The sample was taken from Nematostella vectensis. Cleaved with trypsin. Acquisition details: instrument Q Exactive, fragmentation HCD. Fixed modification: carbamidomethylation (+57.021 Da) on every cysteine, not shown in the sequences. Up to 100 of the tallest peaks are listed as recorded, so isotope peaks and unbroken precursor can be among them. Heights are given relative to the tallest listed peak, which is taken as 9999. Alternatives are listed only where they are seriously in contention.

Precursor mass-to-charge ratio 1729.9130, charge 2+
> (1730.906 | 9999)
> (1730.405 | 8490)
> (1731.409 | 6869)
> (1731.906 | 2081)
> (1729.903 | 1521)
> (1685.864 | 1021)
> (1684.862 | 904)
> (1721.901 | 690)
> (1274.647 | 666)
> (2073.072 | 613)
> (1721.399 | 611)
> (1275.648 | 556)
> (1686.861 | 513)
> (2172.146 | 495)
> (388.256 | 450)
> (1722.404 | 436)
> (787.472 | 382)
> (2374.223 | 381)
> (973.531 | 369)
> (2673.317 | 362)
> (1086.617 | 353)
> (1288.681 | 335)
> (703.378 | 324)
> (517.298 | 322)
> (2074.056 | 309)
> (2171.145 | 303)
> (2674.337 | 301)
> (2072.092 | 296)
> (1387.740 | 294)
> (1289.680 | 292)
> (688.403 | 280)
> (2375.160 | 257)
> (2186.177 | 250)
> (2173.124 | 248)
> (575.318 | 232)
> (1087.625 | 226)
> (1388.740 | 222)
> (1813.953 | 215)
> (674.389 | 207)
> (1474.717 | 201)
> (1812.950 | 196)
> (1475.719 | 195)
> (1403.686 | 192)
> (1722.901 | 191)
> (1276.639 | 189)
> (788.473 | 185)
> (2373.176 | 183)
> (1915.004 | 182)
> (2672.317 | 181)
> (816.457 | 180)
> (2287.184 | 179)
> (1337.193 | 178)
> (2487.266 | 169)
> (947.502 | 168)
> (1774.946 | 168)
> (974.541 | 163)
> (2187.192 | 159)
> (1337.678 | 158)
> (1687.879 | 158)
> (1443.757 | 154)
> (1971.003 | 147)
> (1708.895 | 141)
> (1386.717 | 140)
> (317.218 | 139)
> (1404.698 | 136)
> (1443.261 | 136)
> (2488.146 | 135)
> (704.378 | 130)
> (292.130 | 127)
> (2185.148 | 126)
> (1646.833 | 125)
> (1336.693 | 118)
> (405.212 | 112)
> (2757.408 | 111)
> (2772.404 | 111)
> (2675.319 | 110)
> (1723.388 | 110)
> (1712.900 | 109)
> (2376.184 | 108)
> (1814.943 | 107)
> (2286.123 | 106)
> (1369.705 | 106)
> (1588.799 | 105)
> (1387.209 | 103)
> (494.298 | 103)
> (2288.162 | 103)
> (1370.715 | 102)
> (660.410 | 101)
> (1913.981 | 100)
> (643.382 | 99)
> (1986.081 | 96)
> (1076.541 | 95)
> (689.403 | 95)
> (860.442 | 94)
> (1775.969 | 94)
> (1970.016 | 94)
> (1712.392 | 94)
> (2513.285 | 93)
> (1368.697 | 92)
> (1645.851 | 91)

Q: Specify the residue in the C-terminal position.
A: Residue: lysine (K).

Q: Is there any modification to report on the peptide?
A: None.

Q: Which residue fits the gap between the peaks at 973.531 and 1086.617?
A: A difference of 113.086 is observed; it matches leucine or isoleucine (L/I), residue mass 113.084.

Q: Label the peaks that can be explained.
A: 317.218: y3 +GIK, 388.256: y4 +A, 517.298: y5 +E, 703.378: y6 +W, 816.457: y7 +L, 947.502: y8 +M, 1076.541: y9 +E, 1274.647: y11 +PT, 1403.686: y12 +E, 1474.717: y13 +A, 1684.862: y15 +PI, 1812.950: y16 +K, 1913.981: y17 +T, 2072.092: y19 +GT, 2171.145: y20 +V, 2373.176: y22 +SD, 2672.317: y25 +GEI, 1336.693: y25 2+, 575.318: b5, 688.403: b6 +L, 787.472: b7 +V, 973.531: b9 +GE, 1086.617: b10 +I, 1288.681: b12 +SD, 1387.740: b13 +V, 1646.833: b16 +GTT, 1774.946: b17 +K, 2185.148: b21, 1369.705: b26-H2O 2+, 660.410: a6, 1721.399: precursor-NH3 2+, 1729.903: precursor 2+, 292.130: YQ internal, 405.212: LYQ internal, 689.403: b6 isotope, 704.378: y6 isotope, 788.473: b7 isotope, 974.541: b9 isotope, 1087.625: b10 isotope, 1275.648: y11 isotope, 1289.680: b12 isotope, 1337.193: y25 2+ isotope, 1388.740: b13 isotope, 1404.698: y12 isotope, 1475.719: y13 isotope, 1685.864: y15 isotope, 1686.861: y15 2nd isotope, 1687.879: y15 3rd isotope, 1721.901: precursor-NH3 2+ isotope, 1722.404: precursor-NH3 2+ 2nd isotope, 1722.901: precursor-NH3 2+ 3rd isotope, 1813.953: y16 isotope, 1814.943: y16 2nd isotope, 2172.146: y20 isotope, 2673.317: y25 isotope, 2674.337: y25 2nd isotope, 2675.319: y25 3rd isotope

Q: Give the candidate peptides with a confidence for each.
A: LGLYQLVGEISDVGTTKPIAEPTEMLWEAGIK (confident)

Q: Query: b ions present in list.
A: b5, b6, b7, b9, b10, b12, b13, b16, b17 and b21.

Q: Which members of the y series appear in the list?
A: y3, y4, y5, y6, y7, y8, y9, y11, y12, y13, y15, y16, y17, y19, y20, y22 and y25.

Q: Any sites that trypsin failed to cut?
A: None present.